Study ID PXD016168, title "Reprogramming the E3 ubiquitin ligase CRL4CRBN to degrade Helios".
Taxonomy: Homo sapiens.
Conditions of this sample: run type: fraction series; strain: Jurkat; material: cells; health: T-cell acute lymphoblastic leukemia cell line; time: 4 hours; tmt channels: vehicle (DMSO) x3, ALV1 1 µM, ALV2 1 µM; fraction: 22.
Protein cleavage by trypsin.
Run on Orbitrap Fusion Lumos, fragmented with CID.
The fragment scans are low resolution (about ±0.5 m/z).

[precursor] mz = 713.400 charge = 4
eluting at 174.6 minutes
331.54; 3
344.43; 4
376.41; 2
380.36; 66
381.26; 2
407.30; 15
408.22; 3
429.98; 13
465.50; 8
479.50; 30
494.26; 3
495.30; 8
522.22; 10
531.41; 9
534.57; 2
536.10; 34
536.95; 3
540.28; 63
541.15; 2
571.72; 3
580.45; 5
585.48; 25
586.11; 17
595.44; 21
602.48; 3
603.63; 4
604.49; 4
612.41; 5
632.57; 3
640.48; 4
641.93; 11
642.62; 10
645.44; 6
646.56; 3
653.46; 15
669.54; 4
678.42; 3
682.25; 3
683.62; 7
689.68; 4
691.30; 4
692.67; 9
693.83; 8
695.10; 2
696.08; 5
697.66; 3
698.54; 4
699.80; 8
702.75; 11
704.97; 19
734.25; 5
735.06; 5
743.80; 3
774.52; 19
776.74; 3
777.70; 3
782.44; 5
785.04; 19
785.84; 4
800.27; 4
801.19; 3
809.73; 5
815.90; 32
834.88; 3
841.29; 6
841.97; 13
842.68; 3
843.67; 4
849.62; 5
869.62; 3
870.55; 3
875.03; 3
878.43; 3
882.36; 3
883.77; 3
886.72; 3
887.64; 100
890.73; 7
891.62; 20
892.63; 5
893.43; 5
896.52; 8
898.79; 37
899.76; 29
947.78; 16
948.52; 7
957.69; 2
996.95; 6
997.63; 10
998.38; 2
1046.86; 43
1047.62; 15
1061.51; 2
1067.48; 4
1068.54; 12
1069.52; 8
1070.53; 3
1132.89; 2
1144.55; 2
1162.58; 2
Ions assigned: y3 +TMR 407.30, y4 +N[Deamidated] 522.22, y10 1068.54, y14++ 785.04, y17++ +IVL 947.78, y19++ +VV 1046.86, b3++ +[TMT6plex]-K[TMT6plex]GD 380.36, b4++ +V 429.98, b5 +V 957.69, b5++ 479.50, b6++ +I 536.10, b7++ +V 585.48, b8++ +L 641.93, b9++ +T 692.67, b19+++ 815.90, y3 M+1 408.22, y10 M+1 1069.52
Best candidate: [TMT6plex]-K[TMT6plex]GDVVIVLTGWRPGSGFTN[Deamidated]TMR
Match confidence: 95%
Could also be: none
Theoretical neutral mass: 2849.5628 Da
From protein: Pyruvate kinase PKM (PKM, P14618)
Protein positions: 505-526
Species: Homo sapiens
Precursor neutral mass: 2849.571 Da